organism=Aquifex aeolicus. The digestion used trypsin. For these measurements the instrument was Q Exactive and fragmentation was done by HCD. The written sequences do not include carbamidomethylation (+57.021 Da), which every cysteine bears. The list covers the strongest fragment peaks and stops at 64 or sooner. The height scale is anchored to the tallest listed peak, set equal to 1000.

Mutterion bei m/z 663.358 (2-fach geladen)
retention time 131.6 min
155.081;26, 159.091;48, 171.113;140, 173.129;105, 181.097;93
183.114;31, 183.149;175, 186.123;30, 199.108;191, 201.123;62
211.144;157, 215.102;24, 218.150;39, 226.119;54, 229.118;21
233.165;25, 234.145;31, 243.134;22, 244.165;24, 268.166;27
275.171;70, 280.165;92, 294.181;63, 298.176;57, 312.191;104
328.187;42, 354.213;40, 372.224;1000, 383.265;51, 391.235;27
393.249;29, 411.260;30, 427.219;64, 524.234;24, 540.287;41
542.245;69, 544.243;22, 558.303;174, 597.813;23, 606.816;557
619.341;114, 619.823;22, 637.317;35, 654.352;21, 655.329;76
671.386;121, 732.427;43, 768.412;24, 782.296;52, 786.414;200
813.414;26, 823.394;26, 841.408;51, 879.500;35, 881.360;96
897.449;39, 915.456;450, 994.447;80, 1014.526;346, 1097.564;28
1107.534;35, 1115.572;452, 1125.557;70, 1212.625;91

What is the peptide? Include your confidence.
  LPTVEDLWPGAK (99%)

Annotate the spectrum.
[(372.22, "y4"), (606.82, "y11++"), (1115.57, "y10"), (915.46, "y8"), (1014.53, "y9"), (786.41, "y7"), (199.11, "internal PT"), (183.15, "a2"), (558.30, "y5"), (211.14, "b2"), (171.11, "internal PT-CO"), (671.39, "y6"), (312.19, "b3"), (181.10, "internal PT-H2O"), (280.17, "internal PTV-H2O"), (1212.63, "y11"), (655.33, "b6"), (275.17, "y3"), (542.25, "internal PTVED"), (427.22, "internal PTVE"), (294.18, "b3-H2O"), (201.12, "y2-NH3"), (298.18, "internal PTV"), (226.12, "internal PGA"), (383.27, "a4"), (159.09, "imm W"), (354.21, "y4-H2O"), (218.15, "y2"), (897.45, "y8-H2O"), (637.32, "b6-H2O"), (411.26, "b4"), (393.25, "b4-H2O"), (1097.56, "y10-H2O"), (155.08, "internal PG"), (768.41, "b7"), (597.81, "y11-H2O++"), (544.24, "internal EDLW"), (229.12, "internal VE"), (654.35, "p-H2O++")]

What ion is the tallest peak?
Identity of m/z 372.224: y4 - the last 4 residues (PGAK), charge 1+.

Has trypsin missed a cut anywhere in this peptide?
No, none.